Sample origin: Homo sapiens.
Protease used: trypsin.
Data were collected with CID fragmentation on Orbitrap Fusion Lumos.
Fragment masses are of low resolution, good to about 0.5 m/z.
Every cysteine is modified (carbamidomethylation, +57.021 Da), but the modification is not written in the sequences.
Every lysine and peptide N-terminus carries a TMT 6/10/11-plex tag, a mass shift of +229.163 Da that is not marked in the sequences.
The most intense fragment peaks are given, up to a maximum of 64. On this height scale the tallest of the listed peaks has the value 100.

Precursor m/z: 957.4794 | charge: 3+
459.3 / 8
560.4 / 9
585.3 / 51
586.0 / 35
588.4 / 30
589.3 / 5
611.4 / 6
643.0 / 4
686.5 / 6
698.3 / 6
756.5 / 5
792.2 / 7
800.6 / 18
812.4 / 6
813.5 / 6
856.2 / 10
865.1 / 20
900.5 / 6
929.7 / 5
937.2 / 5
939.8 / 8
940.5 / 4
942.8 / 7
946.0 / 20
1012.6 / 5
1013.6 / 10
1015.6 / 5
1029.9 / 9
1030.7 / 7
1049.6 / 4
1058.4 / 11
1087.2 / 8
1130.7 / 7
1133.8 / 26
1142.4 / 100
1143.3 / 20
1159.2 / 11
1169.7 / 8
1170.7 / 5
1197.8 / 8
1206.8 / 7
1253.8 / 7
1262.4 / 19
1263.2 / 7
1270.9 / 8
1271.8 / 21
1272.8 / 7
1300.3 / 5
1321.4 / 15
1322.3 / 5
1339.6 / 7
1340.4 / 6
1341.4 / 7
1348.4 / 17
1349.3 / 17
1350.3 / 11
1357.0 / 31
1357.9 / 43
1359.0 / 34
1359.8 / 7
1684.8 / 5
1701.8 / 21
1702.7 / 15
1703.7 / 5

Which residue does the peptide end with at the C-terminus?
That is arginine (R).

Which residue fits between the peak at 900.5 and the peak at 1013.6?
The peaks are 113.1 apart, matching leucine or isoleucine (L/I) with residue mass 113.1.

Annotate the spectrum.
{"611.4": "y6", "698.3": "y7", "812.4": "y8", "1169.7": "y9", "585.3": "y9++", "643.0": "y10++", "686.5": "y11++", "800.6": "y13++", "865.1": "y14++", "929.7": "y15++", "1058.4": "y18++", "1142.4": "y20++", "1206.8": "y21++", "1270.9": "y22++", "459.3": "b2", "588.4": "b3", "756.5": "b5", "900.5": "b7", "1013.6": "b8", "1701.8": "b14", "1087.2": "b16++", "1130.7": "b17++", "1159.2": "b18++", "1271.8": "b20++", "1300.3": "b21++", "1348.4": "b22++", "856.2": "y14-H2O++", "1197.8": "y21-H2O++", "1684.8": "b14-NH3", "560.4": "a3", "1029.9": "y17++ or b15++", "589.3": "b3 isotope", "1170.7": "y9 isotope", "1702.7": "b14 isotope"}

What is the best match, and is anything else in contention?
TQEPAGSLEENNSDKNSGPQGPR - 0.99

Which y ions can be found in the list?
y6, y7, y8, y9, y10, y11, y13, y14, y15, y18, y20, y21 and y22.

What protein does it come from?
Cyclin-dependent kinase 12 (CDK12, Q9NYV4), residues 1220 to 1242.

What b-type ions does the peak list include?
b2, b3, b5, b7, b8, b14, b16, b17, b18, b20, b21 and b22.

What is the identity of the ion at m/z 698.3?
The ion observed at m/z 698.3 is y7. It represents the last 7 residues (SGPQGPR), charge 1+.